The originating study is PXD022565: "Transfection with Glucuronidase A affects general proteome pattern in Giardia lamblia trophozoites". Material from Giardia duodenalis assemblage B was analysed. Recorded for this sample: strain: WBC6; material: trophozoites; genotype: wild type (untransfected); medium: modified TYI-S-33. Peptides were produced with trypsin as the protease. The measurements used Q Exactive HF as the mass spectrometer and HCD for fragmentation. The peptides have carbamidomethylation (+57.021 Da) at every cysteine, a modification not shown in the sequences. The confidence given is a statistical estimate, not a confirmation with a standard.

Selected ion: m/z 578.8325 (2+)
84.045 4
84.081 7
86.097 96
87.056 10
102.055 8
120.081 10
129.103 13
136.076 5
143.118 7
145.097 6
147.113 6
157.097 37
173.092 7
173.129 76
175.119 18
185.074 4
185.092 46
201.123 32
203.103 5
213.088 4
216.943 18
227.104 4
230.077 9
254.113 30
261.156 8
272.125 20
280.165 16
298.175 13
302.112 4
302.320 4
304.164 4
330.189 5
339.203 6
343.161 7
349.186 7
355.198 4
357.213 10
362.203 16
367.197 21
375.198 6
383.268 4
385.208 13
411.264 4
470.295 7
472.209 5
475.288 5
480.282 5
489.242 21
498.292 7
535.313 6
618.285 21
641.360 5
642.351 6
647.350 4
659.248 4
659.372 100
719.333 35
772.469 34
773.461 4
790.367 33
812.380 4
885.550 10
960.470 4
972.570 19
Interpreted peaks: 84.081 = immonium K-NH3 | 86.097 = immonium L/I | 87.056 = immonium N | 129.103 = y1-H2O | 147.113 = y1 | 157.097 = a2 | 185.092 = b2 | 254.113 = b3-H2O | 261.156 = y2 | 272.125 = b3 | 280.165 = internal PSI-H2O | 298.175 = internal PSI | 330.189 = y6++ | 357.213 = a4 | 362.203 = y3 | 367.197 = b4-H2O | 385.208 = b4 | 411.264 = internal PSIL | 470.295 = a5 | 475.288 = y4 | 480.282 = b5-H2O | 498.292 = b5 | 535.313 = y10++ | 641.360 = y6-H2O | 642.351 = y6-NH3 | 659.372 = y6 | 972.570 = y9
Possible identities:
1. SPSILPSITNK: very strong, 99%
Mods: none
Chemical formula: C51H89N13O17
Organism: Giardia duodenalis
Order not shown by the fragments: P6-S7
Probably co-isolated: SLNDLETGIATENAER, 3+, precursor 578.28. Ions: 175.119 = y1 | 201.123 = b2 | 304.164 = y2 | 375.198 = y3 | 489.242 = y4 | 618.285 = y5 | 719.333 = y6 | 790.367 = y7 | 960.470 = y9